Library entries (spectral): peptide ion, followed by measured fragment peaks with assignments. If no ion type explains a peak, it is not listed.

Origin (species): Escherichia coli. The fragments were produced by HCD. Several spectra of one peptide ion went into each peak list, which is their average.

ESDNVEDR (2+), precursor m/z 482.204
72.08 [311] "Imm-V"
84.05 [491] "Imm-E-H2O"
87.06 [104] "Imm-N"
88.04 [493] "Imm-D"
102.06 [390] "a(1)"
112.09 [99] "Imm-R-NH3"
158.09 [170] "y(1)-NH3"
175.12 [958] "y(1)"
189.09 [203] "a(2)"
199.07 [339] "b(2)-H2O"
290.15 [707] "y(2)"
314.10 [129] "b(3)-H2O"
401.18 [312] "y(3)-H2O"
419.19 [1000] "y(3)"
428.14 [106] "b(4)-H2O"
518.26 [395] "y(4)"
615.28 [140] "y(5)-NH3"
632.30 [284] "y(5)"
747.33 [163] "y(6)"
834.36 [105] "y(7)"
Estimated probability: 99%

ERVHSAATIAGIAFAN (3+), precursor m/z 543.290
102.06 [152] "a(1)"
110.07 [257] "Imm-H"
120.08 [1000] "Imm-F"
133.06 [513] "y(1)"
187.07 [249] "y(2)-NH3"
204.10 [235] "y(2)"
417.71 [239] "b(8)-H2O 2+"
426.72 [307] "b(8) 2+"
474.25 [196] "b(9)-H2O 2+"
483.26 [154] "b(9) 2+"
518.78 [245] "b(10) 2+"
538.29 [102] "b(11)-H2O 2+"
547.29 [893] "b(11) 2+"
603.83 [158] "b(12) 2+"
639.35 [89] "b(13) 2+"
852.43 [111] "b(8)"
1093.57 [217] "b(11)"
Estimated probability: 99%